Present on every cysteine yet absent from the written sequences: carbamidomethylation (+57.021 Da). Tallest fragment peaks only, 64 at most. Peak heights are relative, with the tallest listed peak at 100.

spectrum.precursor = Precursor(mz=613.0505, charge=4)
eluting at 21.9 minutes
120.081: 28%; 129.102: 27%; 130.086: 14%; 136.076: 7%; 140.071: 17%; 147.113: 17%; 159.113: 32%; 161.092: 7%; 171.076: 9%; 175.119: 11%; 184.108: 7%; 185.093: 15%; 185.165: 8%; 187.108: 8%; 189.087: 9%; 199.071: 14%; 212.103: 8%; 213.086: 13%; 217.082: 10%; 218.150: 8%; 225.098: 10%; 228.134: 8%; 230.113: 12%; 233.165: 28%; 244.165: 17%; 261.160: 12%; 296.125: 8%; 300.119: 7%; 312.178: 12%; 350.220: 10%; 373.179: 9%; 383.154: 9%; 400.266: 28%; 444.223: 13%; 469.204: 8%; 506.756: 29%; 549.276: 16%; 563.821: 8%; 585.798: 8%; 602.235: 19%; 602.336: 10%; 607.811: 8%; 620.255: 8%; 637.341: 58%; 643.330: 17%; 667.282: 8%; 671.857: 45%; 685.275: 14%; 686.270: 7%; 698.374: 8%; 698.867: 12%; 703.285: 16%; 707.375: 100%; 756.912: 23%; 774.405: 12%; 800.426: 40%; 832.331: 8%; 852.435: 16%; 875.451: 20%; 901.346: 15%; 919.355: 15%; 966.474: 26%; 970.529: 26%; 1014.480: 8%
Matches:
1. QTTSSDTESVASERPVTASDRPK, very strong
Molecular formula: C98H165N31O42 | Calculated mass: 2448.1728 Da | Matched intensity: 55% | Backbone bonds with an ion: 12 of 22 | Order taken from the database: Q1-T2, T3-D6, T7-E8, S12-E13, P15-V16, T17-D20
Identified fragments: 147.113 [y1], 244.165 [y2], 400.266 [y3], 774.405 [y7], 970.529 [y9], 563.821 [y10^2+], 671.857 [y12^2+], 707.375 [y13^2+], 756.912 [y14^2+], 800.426 [y15^2+], 230.113 [b2], 620.255 [b6], 129.102 [y1-18], 130.086 [y1-17], 698.374 [y13-18^2+], 698.867 [y13-17^2+], 212.103 [b2-18], 213.086 [b2-17], 602.235 [b6-18], 703.285 [b7-18], 832.331 [b8-18], 919.355 [b9-18], 159.113 [internal-SV-28], 161.092 [internal-TS-28], 171.076 [internal-TS-18], 187.108 [internal-SV], 189.087 [internal-TS], 199.071 [internal-DT-18], 217.082 [internal-DT], 444.223 [internal-ASER]

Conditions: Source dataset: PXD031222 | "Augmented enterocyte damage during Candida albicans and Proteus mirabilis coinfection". Species listed for the study: Candida albicans and Proteus mirabilis HI4320. Recorded for this sample: strain: HI4320; medium: KBM cell culture medium; treatment: none (unconditioned medium); time: 5 h. Proteolysis: trypsin. The data come from Q Exactive HF.